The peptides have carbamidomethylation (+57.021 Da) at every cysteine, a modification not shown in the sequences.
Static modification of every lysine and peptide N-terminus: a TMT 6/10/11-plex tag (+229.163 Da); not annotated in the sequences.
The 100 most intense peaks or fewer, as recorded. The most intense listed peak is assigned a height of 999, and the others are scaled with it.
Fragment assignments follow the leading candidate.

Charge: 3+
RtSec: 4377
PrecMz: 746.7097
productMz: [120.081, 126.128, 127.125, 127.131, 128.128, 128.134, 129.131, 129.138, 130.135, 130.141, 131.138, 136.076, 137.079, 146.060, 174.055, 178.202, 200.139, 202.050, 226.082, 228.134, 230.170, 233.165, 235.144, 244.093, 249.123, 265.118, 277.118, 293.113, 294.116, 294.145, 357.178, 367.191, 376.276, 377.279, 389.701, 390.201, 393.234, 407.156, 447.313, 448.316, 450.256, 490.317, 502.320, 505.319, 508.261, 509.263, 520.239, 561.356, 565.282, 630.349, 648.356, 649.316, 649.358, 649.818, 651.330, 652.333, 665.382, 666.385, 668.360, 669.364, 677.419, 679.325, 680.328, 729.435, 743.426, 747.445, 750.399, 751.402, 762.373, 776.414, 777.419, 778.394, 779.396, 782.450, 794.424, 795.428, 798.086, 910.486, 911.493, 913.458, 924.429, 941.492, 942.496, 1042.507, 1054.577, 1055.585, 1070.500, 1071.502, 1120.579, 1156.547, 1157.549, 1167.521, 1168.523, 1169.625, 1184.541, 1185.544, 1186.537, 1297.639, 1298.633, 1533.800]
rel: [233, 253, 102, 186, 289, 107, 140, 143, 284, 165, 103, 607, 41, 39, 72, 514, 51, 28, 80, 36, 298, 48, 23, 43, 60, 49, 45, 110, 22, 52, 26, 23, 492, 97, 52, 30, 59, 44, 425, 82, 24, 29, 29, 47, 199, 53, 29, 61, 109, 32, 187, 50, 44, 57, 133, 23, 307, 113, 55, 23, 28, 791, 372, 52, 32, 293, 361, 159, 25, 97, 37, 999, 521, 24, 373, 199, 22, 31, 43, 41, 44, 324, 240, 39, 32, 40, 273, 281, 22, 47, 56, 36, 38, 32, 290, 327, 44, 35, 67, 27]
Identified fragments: 376.276 -> y1 +K; 447.313 -> y2 +A; 665.382 -> y3 +W[+31.9898]; 794.424 -> y4 +E; 941.492 -> y5 +F; 1054.577 -> y6 +L; 393.234 -> b1 +Y; 508.261 -> b2 +D; 565.282 -> b3 +G; 679.325 -> b4 +N; 778.394 -> b5 +V; 1070.500 -> b7 +YE; 1184.541 -> b8 +N; 648.356 -> y3-NH3; 776.414 -> y4-H2O; 924.429 -> b6-NH3; 1167.521 -> b8-NH3; 651.330 -> a4; 750.399 -> a5; 1042.507 -> a7; 1156.547 -> a8; 200.139 -> internal-NL-CO; 226.082 -> internal-EN-H2O; 228.134 -> internal-NL; 244.093 -> internal-EN; 249.123 -> internal-FE-CO; 265.118 -> internal-YE-CO; 277.118 -> internal-FE; 293.113 -> internal-YE; 357.178 -> internal-ENL; 390.201 -> internal-LFE; 407.156 -> internal-YEN; 520.239 -> internal-YENL; 120.081 -> Imm-F; 136.076 -> Imm-Y; 230.170 -> whole tag; 126.128 -> reporter ion; 127.125 -> reporter ion; 127.131 -> reporter ion; 128.128 -> reporter ion; 128.134 -> reporter ion; 129.131 -> reporter ion; 129.138 -> reporter ion; 130.135 -> reporter ion; 130.141 -> reporter ion; 131.138 -> reporter ion; 137.079 -> Imm-Y 13C; 294.116 -> internal-YE 13C; 377.279 -> y1 13C; 448.316 -> y2 13C; 509.263 -> b2 13C; 649.358 -> y3-NH3 13C; 652.333 -> a4 13C; 666.385 -> y3 13C; 680.328 -> b4 13C; 751.402 -> a5 13C; 777.419 -> y4-H2O 13C; 779.396 -> b5 13C; 795.428 -> y4 13C; 942.496 -> y5 13C; 1055.585 -> y6 13C; 1071.502 -> b7 13C; 1157.549 -> a8 13C; 1168.523 -> b8-NH3 13C; 1185.544 -> b8 13C; 1186.537 -> b8 13C2
Best match: YDGNVYENLFEW[+31.9898]AK
ID confidence: 0.90
Alternatives: none
Modified residues: dioxidation on W12
Formula: C98[13C]8H150N20[15N]2O31
Mass error: +1.2 ppm
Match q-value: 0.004

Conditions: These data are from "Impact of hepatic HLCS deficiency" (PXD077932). Sampled organism(s): Mus musculus. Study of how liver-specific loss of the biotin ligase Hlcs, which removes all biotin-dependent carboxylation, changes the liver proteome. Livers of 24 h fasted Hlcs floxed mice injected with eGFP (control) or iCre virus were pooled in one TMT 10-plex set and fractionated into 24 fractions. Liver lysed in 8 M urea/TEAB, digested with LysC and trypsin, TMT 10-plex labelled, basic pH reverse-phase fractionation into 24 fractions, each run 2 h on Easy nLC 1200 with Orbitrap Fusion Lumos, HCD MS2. Conditions of this sample: run type: fraction series; material: liver; genotype: Hlcs floxed; time: 24 h fasted; tmt mix: eGFP-injected control and iCre-injected Hlcs liver knockout; fraction: 7. Cleavage enzyme: trypsin. Instrument: Orbitrap Fusion Lumos, HCD.